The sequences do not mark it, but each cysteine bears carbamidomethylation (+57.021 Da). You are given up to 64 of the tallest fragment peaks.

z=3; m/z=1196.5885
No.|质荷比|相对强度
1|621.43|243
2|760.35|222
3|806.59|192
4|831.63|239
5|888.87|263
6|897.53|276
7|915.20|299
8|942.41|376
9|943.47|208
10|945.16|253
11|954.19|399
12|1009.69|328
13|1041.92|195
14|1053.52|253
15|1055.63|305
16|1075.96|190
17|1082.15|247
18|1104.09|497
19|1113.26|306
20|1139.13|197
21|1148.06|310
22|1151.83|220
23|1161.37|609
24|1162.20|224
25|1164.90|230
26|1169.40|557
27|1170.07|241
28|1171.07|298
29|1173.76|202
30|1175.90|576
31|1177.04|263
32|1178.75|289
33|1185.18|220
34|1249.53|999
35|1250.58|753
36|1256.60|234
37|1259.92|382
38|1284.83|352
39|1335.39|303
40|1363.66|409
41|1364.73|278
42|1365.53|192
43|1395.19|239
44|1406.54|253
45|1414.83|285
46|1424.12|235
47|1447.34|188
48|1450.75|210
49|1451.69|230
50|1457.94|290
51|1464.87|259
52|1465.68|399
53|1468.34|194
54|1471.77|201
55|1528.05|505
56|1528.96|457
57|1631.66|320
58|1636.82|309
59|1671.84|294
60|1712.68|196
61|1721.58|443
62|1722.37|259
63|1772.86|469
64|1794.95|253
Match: DVFQ(+0.98)AAGVPVKFEEIYLSETNPSM(+15.99)SANLDTAVK 35% or DVFQAAGVPVKFEEIYLSETN(+0.98)PSM(+15.99)SANLDTAVK 25%
Localization is not certain.
Observed mass: 3586.744 Da
Explained peaks (best match): y7 760.35 | y17++ 897.53 | b17++ 954.19 | y28+++ 1009.69 | b19-H2O++ 1053.52 | b20-H2O++ 1104.09 | b20++ 1113.26 | y21++ 1164.90 | b21++ 1170.07 | y12 1249.53 | y12 isotope 1250.58 | b24++ 1335.39 | y13 1363.66 | y13 isotope 1364.73 | b26++ 1414.83 | b27++ 1471.77 | b28++ 1528.05 | b15 1631.66 | b31++ 1671.84 | b32++ 1721.58 | b16 1794.95

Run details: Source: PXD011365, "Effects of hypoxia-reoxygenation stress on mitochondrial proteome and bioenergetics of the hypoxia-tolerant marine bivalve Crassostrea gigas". Origin (species): Magallana gigas. Sample details: material: gill mitochondria; extract: phosphoprotein-enriched mitochondrial proteins. Proteolysis: trypsin. Expect fragment mass errors of up to 0.5 m/z.